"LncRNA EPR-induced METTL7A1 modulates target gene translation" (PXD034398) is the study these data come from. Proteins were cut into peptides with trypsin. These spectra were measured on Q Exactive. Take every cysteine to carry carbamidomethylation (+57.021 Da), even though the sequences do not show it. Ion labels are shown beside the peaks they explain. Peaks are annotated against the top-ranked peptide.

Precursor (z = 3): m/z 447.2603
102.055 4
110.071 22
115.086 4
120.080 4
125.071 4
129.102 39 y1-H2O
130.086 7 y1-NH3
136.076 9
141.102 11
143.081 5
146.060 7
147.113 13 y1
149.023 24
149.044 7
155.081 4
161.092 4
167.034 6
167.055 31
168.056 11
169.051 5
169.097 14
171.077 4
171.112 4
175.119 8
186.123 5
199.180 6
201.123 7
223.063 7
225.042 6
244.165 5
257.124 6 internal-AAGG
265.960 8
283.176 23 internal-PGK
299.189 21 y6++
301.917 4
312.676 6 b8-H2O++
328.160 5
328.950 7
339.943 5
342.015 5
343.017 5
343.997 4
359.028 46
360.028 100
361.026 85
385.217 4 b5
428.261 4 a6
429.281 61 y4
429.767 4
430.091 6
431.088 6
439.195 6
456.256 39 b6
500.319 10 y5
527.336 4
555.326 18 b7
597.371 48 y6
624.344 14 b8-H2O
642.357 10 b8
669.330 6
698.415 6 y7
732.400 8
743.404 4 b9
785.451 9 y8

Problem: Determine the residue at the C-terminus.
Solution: Lysine, i.e. K.

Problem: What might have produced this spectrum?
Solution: KAAGGAVSTPAPGKK - confident

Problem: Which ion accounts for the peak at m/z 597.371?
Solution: The ion observed at m/z 597.371 is y6. It represents the last 6 residues (PAPGKK), charge 1+.

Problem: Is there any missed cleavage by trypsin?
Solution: Yes; the enzyme missed 2, after K1 and K14.